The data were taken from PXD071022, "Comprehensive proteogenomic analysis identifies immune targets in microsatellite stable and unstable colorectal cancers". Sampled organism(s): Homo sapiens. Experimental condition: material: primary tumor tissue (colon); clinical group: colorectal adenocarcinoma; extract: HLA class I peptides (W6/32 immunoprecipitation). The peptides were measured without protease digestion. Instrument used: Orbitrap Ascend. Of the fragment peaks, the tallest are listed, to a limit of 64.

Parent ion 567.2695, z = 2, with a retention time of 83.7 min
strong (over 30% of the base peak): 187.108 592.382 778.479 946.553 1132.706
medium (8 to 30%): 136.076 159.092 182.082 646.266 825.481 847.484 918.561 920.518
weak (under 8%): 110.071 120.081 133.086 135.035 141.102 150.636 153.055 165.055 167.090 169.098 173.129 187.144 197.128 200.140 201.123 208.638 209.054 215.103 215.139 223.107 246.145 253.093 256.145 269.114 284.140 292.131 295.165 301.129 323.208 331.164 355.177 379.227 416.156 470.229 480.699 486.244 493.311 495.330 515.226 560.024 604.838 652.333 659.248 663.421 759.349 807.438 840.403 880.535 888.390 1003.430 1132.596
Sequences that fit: {"YHDVMLENL": 0.90}
Monoisotopic mass: 1132.5223 Da; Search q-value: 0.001; Neutral mass: 1132.524 Da
Identified fragments: 110.07 Imm-H, 136.08 Imm-Y, 246.15 y2, 301.13 b2, 416.16 b3, 515.23 b4, 646.27 b5, 759.35 b6, 888.39 b7